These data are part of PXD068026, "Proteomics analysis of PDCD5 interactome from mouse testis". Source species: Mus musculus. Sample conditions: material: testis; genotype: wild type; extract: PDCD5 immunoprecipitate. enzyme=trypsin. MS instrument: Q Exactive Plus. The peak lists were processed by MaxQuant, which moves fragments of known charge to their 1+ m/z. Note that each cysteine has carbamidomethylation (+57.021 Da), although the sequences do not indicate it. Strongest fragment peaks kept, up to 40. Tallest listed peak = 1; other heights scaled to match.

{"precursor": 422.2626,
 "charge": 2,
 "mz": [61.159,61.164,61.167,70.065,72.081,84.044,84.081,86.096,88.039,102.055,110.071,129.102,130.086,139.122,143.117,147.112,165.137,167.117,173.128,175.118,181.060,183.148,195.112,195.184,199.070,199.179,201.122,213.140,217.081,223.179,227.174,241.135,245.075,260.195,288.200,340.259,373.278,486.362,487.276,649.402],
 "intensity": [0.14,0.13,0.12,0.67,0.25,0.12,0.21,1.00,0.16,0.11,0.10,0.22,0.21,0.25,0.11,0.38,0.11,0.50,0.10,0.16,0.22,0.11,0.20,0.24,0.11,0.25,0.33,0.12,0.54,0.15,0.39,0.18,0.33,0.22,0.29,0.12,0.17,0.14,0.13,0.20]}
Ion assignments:
147.112	y1
260.195	y2
373.278	y3
486.362	y4
245.075	b2
129.102	y1-H2O
130.086	y1-NH3
88.039	a1
217.081	a2
340.259	int(LIL)
84.044	immonium E-H2O
84.081	immonium K-NH3
86.096	immonium L/I
102.055	immonium E
Best match: DELILIK (confident)
Mods: none; Calculated monoisotopic mass: 842.5113 Da; Share of listed intensity explained: 41%; Cleavages seen: 5 of 6; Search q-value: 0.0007; Observed mass: 842.511 Da; Termini: one end was not made by the enzyme; Residues the ladder does not order: D1-E2